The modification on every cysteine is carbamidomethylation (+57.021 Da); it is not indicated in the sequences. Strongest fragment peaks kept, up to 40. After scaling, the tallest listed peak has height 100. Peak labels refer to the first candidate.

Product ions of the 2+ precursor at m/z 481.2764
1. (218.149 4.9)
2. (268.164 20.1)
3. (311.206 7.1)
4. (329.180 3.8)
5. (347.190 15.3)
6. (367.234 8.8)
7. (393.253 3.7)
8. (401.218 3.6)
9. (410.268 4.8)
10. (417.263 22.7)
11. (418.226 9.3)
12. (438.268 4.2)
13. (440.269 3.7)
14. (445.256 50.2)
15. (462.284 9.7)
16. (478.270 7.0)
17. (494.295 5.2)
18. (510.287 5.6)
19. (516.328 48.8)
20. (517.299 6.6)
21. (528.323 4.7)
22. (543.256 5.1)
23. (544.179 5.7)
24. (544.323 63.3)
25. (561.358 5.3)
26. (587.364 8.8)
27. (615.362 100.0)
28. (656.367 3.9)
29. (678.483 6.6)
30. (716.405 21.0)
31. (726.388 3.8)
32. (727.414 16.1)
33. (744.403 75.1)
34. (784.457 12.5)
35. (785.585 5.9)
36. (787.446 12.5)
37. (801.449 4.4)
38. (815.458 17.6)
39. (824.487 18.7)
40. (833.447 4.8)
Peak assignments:
y2 +AK 218.149
y3 +Q(deam) 347.190
y7 833.447
b5 615.362
b6 +Q(deam) 744.403
y3-18 329.180
b6-18 726.388
a5 587.364
a6 716.405
Likeliest peptide: KNKIMQ(deam)AK (favoured)
Measured neutral mass: 960.538 Da

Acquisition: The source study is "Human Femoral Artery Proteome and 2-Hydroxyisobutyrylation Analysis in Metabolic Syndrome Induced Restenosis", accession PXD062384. Source organism: Homo sapiens. The peptides result from digestion with trypsin. Data were collected on timsTOF Pro. The software merged each recognised isotope cluster into one peak at charge 1.